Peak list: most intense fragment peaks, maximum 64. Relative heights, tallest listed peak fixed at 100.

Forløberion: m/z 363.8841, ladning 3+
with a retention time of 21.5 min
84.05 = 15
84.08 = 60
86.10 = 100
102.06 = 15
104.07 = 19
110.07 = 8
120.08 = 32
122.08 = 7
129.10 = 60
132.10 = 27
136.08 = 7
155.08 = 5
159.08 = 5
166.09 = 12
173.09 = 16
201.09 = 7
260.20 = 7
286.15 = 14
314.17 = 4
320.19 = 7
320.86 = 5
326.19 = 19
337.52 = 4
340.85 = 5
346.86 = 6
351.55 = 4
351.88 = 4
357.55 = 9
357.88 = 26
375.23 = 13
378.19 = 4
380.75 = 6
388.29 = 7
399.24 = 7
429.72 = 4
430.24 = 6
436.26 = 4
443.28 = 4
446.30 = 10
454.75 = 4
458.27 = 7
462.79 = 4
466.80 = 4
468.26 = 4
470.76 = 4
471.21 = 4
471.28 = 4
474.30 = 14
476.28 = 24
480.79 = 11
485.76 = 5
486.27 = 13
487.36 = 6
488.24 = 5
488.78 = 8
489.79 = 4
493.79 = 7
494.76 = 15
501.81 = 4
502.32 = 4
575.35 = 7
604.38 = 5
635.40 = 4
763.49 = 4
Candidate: RELSKTRSL
Match confidence: high, 99%
Chemical formula: C45H84N16O15 | Share of listed intensity explained: 45% | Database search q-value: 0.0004 | Protein match: TRIO and F-actin-binding protein (TRIOBP, Q9H2D6) | Position in protein: 2172-2180 | Taxon: Homo sapiens | Precursor neutral mass: 1088.630 Da | Residues the ladder does not order: R1-E2
Labelled peaks:
ion	m/z
imm. E-H2O	84.05
imm. K-NH3	84.08
imm. L/I	86.10
imm. E	102.06
y1	132.10
b2	286.15
prec-H2O+++	357.88
y3	375.23
b3	399.24
b7++	436.26
y4-H2O	458.27
b4-H2O	468.26
y4	476.28
b4	486.27
y5	604.38

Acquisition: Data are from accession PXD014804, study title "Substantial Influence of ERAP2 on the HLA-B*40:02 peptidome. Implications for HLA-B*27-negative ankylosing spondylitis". The sample derives from Homo sapiens. Proteolytic digestion was not part of the sample preparation. The mass spectrometer used was Q Exactive, with HCD as the fragmentation method.